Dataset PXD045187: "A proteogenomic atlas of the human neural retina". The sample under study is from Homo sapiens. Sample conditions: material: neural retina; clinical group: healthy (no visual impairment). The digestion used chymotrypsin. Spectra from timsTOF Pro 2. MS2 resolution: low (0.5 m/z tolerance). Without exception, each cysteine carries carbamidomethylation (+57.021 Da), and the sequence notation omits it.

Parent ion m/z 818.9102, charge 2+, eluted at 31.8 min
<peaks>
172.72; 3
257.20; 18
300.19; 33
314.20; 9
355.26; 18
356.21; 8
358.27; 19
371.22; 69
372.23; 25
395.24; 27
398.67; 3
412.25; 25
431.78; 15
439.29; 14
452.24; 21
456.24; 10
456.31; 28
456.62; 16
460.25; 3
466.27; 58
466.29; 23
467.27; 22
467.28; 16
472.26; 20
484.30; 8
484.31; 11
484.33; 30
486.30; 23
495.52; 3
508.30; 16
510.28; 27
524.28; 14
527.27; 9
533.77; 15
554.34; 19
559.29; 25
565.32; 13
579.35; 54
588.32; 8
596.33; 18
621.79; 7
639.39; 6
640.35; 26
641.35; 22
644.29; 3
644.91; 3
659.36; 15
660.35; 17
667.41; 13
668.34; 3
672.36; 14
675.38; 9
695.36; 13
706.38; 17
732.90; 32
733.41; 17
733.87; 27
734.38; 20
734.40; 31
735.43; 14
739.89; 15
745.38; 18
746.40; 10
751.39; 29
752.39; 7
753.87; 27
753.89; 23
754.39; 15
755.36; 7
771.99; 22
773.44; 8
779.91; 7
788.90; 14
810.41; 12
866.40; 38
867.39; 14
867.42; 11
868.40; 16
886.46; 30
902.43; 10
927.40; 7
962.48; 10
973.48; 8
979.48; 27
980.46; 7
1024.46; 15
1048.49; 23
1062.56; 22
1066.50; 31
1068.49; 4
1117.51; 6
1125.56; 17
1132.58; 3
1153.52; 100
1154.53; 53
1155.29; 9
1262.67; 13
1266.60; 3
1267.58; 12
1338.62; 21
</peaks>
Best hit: AVEALSSLDGDLAGRY [99%]
Formula: C70H113N19O26; Calculated monoisotopic mass: 1635.8104 Da; Error: -2.8 ppm; Explained intensity: 42%; Cleavages seen: 10 of 15; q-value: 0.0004; From protein: Creatine kinase B-type (CKB, P12277); Neutral mass: 1635.806 Da
Fragment ions:
300.19: b3
371.22: b4
372.23: b4+i
395.24: y3
456.31: a5
466.27: y4
484.33: b5
533.77: y10^2
579.35: y5
640.35: b7-H2O
733.41: y7-H2O
751.39: y7
752.39: y7+i
866.40: y8
867.39: y8+i
868.40: b9-H2O
886.46: b9
962.48: y9-NH3
979.48: y9
980.46: y9+i
1048.49: y10-H2O
1066.50: y10
1153.52: y11
1154.53: y11+i
1266.60: y12